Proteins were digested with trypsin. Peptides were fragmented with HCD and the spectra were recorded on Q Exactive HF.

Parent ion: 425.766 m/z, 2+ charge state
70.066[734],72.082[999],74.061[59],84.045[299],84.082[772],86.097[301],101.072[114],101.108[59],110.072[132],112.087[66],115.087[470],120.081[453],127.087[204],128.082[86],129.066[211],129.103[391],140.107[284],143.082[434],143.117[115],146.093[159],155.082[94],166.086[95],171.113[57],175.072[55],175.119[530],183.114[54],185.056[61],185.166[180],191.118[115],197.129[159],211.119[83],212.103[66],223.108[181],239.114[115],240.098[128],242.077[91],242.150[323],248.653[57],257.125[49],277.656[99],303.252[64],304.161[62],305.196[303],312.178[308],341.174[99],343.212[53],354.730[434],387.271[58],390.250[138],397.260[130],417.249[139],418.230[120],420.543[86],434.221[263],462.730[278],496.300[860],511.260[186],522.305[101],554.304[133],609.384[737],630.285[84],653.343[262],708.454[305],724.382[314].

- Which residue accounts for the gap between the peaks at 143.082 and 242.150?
  Observed 99.068, residue mass 99.068, matched to valine (V).

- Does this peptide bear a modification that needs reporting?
  Yes. On the peptide: propionylation on K5.

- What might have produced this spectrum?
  {"AAVIK[Propionyl]HR": "probable"}

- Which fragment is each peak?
  72.082: immonium V; 496.300: y3; 609.384: y4; 175.119: y1; 115.087: a2; 143.082: b2; 354.730: y5^2+; 242.150: b3; 312.178: y2; 708.454: y5; 305.196: y4^2+; 86.097: immonium L/I; 417.249: p-NH3^2+; 390.250: y6^2+; 110.072: immonium H; 143.117: internal-AV-CO; 112.087: immonium R-NH3; 171.113: internal-AV